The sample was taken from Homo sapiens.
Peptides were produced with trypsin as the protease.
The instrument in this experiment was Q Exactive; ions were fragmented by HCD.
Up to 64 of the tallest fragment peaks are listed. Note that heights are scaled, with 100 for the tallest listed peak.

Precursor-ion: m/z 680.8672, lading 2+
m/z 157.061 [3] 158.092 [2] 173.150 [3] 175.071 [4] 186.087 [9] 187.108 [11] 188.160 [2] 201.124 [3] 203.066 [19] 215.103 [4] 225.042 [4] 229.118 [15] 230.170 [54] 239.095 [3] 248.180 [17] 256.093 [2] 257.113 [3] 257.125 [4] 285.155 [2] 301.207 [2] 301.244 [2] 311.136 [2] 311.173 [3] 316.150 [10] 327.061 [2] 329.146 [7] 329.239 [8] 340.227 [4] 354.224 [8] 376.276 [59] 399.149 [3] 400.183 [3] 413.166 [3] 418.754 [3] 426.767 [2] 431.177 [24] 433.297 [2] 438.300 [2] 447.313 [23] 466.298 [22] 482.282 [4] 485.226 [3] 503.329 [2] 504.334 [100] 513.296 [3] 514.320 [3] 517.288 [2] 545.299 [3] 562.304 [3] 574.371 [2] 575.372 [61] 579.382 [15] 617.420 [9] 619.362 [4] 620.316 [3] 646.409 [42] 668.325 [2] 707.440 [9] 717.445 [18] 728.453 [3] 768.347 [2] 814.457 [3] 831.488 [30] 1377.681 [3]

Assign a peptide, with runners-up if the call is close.
  SDIDVNAAAGAK(+229.16) [high, 99%]

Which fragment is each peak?
376.276 = y1 +K(+229.16), 447.313 = y2 +A, 504.334 = y3 +G, 575.372 = y4 +A, 646.409 = y5 +A, 717.445 = y6 +A, 831.488 = y7 +N, 203.066 = b2 +SD, 316.150 = b3 +I, 431.177 = b4 +D, 814.457 = y7-NH3, 413.166 = b4-H2O, 768.347 = b8-H2O, 175.071 = a2, 158.092 = int. NA-CO, 186.087 = int. NA, 187.108 = int. DV-CO, 201.124 = int. DI-CO, 215.103 = int. DV, 229.118 = int. DI, 257.125 = int. NAA, 285.155 = int. VNA, 329.146 = int. DVN, 400.183 = int. DVNA, 230.170 = intact tag

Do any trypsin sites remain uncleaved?
No, none.

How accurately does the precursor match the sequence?
Error in ppm: +0.1 (calculated m/z 680.8671).

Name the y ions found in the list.
y1, y2, y3, y4, y5, y6 and y7.